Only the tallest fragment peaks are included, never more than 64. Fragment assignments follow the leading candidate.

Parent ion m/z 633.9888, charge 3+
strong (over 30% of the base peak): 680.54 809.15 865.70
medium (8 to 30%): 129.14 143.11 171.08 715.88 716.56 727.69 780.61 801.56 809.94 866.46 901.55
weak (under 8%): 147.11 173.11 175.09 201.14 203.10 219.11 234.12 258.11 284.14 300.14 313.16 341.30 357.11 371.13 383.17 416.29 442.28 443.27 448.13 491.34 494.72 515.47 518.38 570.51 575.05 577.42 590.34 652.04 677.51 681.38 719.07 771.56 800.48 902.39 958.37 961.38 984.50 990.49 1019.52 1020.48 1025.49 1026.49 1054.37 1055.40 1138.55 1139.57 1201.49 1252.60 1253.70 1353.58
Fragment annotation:
143.11 a2
171.08 b2
175.09 y1
284.14 b3
341.30 b4
416.29 y3
442.28 a5
515.47 y9++
652.04 y12++
680.54 y13++
715.88 y14++
780.61 y15++
809.15 y16++
865.70 y17++
Call: GLLGEAGGSEAREGAEQLR
Estimated confidence: almost certain, 99%
Next best: none
Modifications: none | Share of listed intensity explained: 58% | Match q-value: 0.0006 | From protein: NEDD4-binding protein 3 (N4bp3, Q8C7U1) | Position in protein: 444-462 | Precursor neutral mass: 1898.945 Da | Order not fixed by the main ion series: G1-L2, G8-E10, A11-E16, Q17-L18

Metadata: The biological source of the sample is Mus musculus. The protease here was trypsin. The peptide ions were fragmented by HCD; the mass spectrometer was Orbitrap Fusion. The fragment scans are low resolution (about ±0.5 m/z).